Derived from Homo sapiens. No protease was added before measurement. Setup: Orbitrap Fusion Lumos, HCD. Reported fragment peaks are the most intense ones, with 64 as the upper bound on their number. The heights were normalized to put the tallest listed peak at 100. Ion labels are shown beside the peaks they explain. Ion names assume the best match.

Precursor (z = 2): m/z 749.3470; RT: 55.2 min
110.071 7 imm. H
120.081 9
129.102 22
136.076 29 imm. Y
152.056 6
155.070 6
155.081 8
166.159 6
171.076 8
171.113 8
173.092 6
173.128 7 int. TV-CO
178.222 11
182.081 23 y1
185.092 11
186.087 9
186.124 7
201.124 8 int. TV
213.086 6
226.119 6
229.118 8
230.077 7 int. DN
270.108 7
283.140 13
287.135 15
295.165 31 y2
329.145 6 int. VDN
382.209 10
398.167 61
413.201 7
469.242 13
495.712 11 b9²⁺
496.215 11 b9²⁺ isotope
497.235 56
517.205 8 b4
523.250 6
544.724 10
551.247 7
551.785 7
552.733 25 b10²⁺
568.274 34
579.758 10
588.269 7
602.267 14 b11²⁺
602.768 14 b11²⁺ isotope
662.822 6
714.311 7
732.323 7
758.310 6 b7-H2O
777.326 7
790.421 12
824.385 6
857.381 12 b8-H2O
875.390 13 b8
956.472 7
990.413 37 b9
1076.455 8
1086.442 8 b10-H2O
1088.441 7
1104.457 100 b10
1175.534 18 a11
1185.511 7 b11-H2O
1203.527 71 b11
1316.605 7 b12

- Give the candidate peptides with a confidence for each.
  YSEHGTTVDNVLY - 99%